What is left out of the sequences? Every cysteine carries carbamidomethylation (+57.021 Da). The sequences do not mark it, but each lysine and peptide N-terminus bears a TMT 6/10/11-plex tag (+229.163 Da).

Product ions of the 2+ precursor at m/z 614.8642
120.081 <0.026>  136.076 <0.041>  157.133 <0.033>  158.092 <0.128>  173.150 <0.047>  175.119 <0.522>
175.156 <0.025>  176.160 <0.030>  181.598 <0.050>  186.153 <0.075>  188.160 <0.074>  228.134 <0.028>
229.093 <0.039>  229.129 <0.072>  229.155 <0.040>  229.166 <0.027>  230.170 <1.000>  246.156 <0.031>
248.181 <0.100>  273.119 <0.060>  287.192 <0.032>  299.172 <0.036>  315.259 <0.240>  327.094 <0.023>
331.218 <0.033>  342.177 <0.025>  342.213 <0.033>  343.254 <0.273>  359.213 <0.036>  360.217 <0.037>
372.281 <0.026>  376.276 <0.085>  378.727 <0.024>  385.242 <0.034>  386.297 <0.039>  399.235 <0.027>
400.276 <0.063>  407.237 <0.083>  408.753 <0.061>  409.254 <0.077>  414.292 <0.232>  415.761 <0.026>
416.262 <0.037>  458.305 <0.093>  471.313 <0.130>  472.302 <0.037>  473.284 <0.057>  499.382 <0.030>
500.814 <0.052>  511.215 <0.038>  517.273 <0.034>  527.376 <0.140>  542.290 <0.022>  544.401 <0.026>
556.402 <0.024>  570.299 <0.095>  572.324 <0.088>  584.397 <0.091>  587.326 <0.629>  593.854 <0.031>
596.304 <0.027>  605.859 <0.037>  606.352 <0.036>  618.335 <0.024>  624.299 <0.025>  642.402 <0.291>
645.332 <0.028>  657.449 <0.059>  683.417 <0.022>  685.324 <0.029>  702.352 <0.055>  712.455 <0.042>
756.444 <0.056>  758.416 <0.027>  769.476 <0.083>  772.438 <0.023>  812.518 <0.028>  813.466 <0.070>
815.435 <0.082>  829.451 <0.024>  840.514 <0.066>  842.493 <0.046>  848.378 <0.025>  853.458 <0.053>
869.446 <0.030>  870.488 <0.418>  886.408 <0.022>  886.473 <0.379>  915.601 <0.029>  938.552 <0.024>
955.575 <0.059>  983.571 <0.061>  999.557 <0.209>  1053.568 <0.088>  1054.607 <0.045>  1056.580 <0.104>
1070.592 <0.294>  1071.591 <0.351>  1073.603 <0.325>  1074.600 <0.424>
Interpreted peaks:
| m/z | ion |
|---|---|
| 175.119 | y_1+ +R |
| 246.156 | y_2+ +A |
| 416.262 | y_4+ +GL |
| 473.284 | y_5+ +G |
| 587.326 | y_6+ +N |
| 702.352 | y_7+ +D |
| 815.435 | y_8+ +L |
| 886.473 | y_9+ +A |
| 343.254 | b_1+ +L |
| 414.292 | b_2+ +A |
| 527.376 | b_3+ +L |
| 642.402 | b_4+ +D |
| 756.444 | b_5+ +N |
| 813.466 | b_6+ +G |
| 870.488 | b_7+ +G |
| 983.571 | b_8+ +L |
| 1054.607 | b_9+ +A |
| 158.092 | y_1-NH3+ |
| 229.129 | y_2-NH3+ |
| 342.213 | y_3-NH3+ |
| 399.235 | y_4-NH3+ |
| 570.299 | y_6-NH3+ |
| 685.324 | y_7-NH3+ |
| 869.446 | y_9-NH3+ |
| 853.458 | b_7-NH3+ |
| 315.259 | a_1+ |
| 386.297 | a_2+ |
| 499.382 | a_3+ |
| 842.493 | a_7+ |
| 955.575 | a_8+ |
| 605.859 | precursor-H2O++ |
| 606.352 | precursor-NH3++ |
| 228.134 | int. GGL |
| 229.093 | int. NGG |
| 299.172 | int. GGLA |
| 342.177 | int. NGGL |
| 230.170 | intact tag |
Proposed peptides:
1. LALDNGGLAR (confidence 99%)
Modified residues: only the fixed ones
Elemental formula: C50[13C]4H94N15[15N]O16
Calculated monoisotopic mass: 1227.7138 Da
Intensity explained: 56%
Bond coverage: 9 of 9
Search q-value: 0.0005
Measured neutral mass: 1227.714 Da
Order not fixed by the main ion series: none

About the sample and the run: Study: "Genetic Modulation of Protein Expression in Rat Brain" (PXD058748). Species: Rattus norvegicus. Conditions of this sample: material: whole brain. Protease: trypsin. For these measurements the instrument was Orbitrap Fusion and fragmentation was done by HCD.